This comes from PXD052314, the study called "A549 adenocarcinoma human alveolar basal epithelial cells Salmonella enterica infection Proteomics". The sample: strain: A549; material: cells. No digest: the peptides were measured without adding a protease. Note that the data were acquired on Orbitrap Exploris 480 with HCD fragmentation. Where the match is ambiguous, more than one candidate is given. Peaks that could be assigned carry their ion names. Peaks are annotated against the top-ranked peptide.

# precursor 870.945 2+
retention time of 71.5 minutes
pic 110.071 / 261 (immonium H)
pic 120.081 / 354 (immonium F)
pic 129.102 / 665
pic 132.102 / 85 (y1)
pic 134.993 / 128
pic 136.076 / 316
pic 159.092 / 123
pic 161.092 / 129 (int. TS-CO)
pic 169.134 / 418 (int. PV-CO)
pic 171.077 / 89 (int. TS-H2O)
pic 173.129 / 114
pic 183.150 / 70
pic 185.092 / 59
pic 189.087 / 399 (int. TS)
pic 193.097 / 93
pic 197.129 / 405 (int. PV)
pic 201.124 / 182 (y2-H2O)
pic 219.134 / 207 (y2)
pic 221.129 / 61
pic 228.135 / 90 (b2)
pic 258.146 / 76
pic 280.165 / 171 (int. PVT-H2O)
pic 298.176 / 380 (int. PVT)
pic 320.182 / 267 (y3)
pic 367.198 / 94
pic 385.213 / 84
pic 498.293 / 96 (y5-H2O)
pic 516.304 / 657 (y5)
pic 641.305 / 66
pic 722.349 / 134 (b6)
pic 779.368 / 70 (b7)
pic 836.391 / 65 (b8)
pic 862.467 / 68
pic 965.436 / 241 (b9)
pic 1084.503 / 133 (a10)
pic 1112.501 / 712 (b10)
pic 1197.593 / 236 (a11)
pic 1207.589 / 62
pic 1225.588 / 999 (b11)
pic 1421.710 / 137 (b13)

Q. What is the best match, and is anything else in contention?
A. VQELDHGGEFIPVTSL (almost certain)

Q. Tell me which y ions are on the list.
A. y1, y2, y3 and y5.

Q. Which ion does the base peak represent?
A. m/z 1225.588 = b11; the first 11 residues (VQELDHGGEFI), charge 1+.

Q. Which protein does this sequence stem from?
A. Gasdermin-D (GSDMD, P57764, Homo sapiens), residues 13 to 28.

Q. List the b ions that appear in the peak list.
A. b2, b6, b7, b8, b9, b10, b11 and b13.